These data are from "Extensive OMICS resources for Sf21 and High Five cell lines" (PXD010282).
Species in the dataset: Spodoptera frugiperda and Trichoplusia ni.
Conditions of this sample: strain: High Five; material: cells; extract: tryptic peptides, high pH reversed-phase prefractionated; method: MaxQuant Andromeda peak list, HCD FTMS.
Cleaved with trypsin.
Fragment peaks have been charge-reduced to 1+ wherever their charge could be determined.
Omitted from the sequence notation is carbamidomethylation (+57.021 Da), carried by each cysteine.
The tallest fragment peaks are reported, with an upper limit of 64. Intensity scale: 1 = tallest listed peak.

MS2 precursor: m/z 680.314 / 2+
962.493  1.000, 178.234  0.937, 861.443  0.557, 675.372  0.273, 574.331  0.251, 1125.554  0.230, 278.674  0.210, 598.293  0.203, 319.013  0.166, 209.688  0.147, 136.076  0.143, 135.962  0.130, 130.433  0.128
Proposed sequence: M(ox)SYTGETGQTIR
How sure: 90%
Runners-up: none in contention
Mods: oxidation on M1; Explained intensity: 56%; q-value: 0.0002; Neutral mass: 1358.613 Da; Stretches of unproven order: M1-S2, G5-E6, G8-R12
Peak identities:
mz,ion
136.076,Y immonium
574.331,y5
675.372,y6
861.443,y8
962.493,y9
1125.554,y10